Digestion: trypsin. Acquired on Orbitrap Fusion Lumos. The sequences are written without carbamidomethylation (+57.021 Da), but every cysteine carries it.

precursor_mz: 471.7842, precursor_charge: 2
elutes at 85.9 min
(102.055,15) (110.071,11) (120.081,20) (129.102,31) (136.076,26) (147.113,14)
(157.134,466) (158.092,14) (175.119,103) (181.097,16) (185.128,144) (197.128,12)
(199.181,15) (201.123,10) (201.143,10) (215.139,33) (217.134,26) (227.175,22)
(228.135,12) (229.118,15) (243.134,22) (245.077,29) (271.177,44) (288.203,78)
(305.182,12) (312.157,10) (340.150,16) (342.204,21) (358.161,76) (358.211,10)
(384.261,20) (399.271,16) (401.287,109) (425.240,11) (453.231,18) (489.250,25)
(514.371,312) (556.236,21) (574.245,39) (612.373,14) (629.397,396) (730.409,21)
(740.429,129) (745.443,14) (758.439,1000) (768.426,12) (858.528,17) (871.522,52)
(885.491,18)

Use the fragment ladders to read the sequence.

The precursor's neutral mass is 941.554 Da, given m/z 471.7842 and charge 2+.

The y ladder begins at 19.018 (water plus a proton) and is read from the C-terminus:
y1 175.119: +156.101 = R
y2 288.203: +113.084 = L/I
y3 401.287: +113.084 = L/I
y4 514.371: +113.084 = L/I
y5 629.397: +115.026 = D
y6 758.439: +129.042 = E
y7 871.522: +113.083 = L/I
Gap from the last y ion to MH+: 71.04 = A

The match is the peptide ALEDLLLR. Its calculated mass is 941.555 Da. The masses do not tell L from I, so that choice is not read from the ladders.

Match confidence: 0.99
Assignments: y1 at 175.12 | y2 at 288.20 | y3 at 401.29 | y4 at 514.37 | y5 at 629.40 | y6 at 758.44 | y7 at 871.52 | b2 at 185.13 | y1-NH3 at 158.09 | y2-NH3 at 271.18 | y3-NH3 at 384.26 | y5-NH3 at 612.37 | y6-H2O at 740.43 | a2 at 157.13 | internal-LL-CO at 199.18 | internal-DL-CO at 201.12 | internal-LE-CO at 215.14 | internal-LL at 227.18 | internal-DL at 229.12 | internal-LE at 243.13 | internal-ED at 245.08 | internal-LED-H2O at 340.15 | internal-DLL at 342.20 | internal-LED at 358.16 | Imm-E at 102.06